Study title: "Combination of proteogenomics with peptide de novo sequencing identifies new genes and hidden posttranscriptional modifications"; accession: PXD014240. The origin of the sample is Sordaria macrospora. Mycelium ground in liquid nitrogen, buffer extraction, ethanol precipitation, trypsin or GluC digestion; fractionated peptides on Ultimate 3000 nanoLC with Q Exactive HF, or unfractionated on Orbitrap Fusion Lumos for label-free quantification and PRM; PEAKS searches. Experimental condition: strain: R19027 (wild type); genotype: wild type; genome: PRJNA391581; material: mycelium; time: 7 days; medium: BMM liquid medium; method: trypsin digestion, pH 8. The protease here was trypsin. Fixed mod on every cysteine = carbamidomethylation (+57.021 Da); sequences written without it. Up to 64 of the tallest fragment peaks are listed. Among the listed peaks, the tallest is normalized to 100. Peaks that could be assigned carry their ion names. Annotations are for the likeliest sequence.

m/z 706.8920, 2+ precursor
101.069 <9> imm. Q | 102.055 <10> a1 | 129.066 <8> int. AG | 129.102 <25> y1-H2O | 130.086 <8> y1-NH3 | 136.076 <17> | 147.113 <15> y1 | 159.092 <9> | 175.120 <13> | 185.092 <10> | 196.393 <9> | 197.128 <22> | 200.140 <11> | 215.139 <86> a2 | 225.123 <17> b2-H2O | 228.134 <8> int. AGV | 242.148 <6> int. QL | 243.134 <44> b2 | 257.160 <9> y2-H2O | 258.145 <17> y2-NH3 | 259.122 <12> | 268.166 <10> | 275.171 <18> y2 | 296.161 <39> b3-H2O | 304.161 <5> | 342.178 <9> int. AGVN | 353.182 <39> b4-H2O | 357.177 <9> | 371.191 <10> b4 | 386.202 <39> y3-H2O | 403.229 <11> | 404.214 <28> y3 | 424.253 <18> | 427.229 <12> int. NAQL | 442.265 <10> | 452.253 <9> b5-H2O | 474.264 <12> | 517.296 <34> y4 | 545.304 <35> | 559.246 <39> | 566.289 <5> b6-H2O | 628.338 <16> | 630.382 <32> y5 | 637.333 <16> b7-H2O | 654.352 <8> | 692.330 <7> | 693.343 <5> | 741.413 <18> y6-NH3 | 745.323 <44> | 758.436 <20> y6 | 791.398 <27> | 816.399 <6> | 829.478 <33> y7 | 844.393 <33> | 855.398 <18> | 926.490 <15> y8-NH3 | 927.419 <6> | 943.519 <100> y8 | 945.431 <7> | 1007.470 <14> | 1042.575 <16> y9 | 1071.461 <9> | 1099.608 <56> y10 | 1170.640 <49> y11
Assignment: ELAGVNAQLIEQK - almost certain, 99%
Molecular formula: C61H105N17O21; Explained intensity: 66%; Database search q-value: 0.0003; Species: Sordaria macrospora; Observed mass: 1411.769 Da